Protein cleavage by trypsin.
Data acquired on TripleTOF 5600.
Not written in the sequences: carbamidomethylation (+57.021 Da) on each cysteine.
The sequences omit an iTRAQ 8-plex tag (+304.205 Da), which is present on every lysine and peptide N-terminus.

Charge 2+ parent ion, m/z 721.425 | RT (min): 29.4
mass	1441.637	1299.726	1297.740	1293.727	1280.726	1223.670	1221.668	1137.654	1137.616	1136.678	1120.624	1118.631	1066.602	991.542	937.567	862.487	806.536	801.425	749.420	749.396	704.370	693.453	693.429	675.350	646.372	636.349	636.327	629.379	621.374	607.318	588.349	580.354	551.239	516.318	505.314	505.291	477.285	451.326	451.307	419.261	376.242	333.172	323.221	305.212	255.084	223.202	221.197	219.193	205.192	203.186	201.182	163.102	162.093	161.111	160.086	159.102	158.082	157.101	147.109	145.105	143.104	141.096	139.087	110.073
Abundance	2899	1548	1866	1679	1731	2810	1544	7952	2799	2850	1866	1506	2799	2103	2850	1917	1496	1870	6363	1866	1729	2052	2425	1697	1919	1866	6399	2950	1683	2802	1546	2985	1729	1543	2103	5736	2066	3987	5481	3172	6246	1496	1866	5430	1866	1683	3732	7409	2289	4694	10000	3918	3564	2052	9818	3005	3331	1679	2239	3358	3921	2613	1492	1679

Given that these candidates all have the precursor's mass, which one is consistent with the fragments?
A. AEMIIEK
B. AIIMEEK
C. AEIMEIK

Which one? A, AEMIIEK. Matched b and y ion counts: 12 for A, 6 for B and 8 for C.

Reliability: 99%
Explained peaks: 451.326 [y1], 580.354 [y2], 693.453 [y3], 806.536 [y4], 937.567 [y5], 1066.602 [y6], 376.242 [b1], 505.291 [b2], 636.327 [b3], 749.420 [b4], 862.487 [b5], 991.542 [b6], 305.212 [whole tag]